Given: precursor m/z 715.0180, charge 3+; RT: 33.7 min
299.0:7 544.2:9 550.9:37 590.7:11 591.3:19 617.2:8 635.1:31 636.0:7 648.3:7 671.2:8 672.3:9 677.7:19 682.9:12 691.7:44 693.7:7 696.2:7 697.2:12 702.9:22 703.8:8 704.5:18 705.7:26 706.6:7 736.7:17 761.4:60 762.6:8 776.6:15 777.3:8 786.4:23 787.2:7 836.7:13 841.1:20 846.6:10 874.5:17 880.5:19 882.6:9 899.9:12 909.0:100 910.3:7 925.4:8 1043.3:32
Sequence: YYGSTVEKDPEIGIEWTR
Match confidence: secure
Chemical formula: C97H143N23O32
Protein's organism: Trichococcus patagoniensis
Order not shown by the fragments: K8-D9, P10-E11, E15-R18
Marked peaks: 909.0 -> y16(2+) | 761.4 -> y6 | 691.7 -> b12(2+) | 550.9 -> y9(2+) | 1043.3 -> b9 | 635.1 -> b11(2+) | 786.4 -> y13(2+) | 880.5 -> y15(2+) | 591.3 -> y4 | 704.5 -> y5 | 736.7 -> y12(2+) | 874.5 -> y7 | 836.7 -> y14(2+) | 682.9 -> b12-H2O(2+) | 672.3 -> y11(2+) | 544.2 -> a5 | 925.4 -> b16-H2O(2+) | 671.2 -> b6 | 299.0 -> a2

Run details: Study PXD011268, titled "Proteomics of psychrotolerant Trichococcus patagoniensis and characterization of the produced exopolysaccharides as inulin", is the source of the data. organism=Trichococcus patagoniensis. Sample details: strain: DSM 18806T; material: cells; treatment: growth at 30 °C; extract: French press lysate, in-gel tryptic digest; fraction: gel slice b. The proteins were cleaved with trypsin. Acquired on LTQ Orbitrap with CID. Low-resolution MS/MS; allow 0.5 m/z on fragment masses.